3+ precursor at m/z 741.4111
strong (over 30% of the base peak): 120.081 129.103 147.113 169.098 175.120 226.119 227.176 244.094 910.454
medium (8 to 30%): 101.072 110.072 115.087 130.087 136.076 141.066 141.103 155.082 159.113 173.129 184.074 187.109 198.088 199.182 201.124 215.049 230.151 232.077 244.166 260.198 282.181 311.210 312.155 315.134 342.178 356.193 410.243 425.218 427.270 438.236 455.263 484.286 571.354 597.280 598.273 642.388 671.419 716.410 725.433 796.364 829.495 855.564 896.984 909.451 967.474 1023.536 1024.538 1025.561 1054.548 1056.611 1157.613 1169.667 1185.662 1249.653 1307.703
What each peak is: 147.113 is y1+ +K | 260.198 is y2+ +L | 571.354 is y5+ +PVD | 642.388 is y6+ +A | 1054.548 is y10+ | 201.124 is b2+ +TV | 129.103 is y1-H2O+ | 130.087 is y1-NH3+ | 173.129 is a2+ | 110.072 is H immonium | 136.076 is Y immonium
Interpretation: TVLHYLLVTKPEADAPVDLK
Match confidence: good, 90%
Mods: none
Molecular formula: C103H168N24O30
Monoisotopic mass: 2221.2358 Da
Error: -10.9 ppm
Explained intensity: 23%
Bonds covered: 6 of 19
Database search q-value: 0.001
Protein match: Complex I intermediate-associated protein 84, mitochondrial (cia84, O42637)
Protein positions: 141-160
Precursor neutral mass: 2221.211 Da
Order not shown by the fragments: T1-V2, L3-K10, P11-D14, P16-D18

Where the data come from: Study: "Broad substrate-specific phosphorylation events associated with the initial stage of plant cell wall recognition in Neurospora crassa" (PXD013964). The sample was prepared from Neurospora crassa. Recorded for this sample: strain: FGSC 2489; genotype: wild type; medium: Vogel's salts, pre-grown on 2% sucrose; treatment: D-xylose; dose: 2 mM; time: 2 minute. Proteolysis: trypsin. Data were collected on Q Exactive.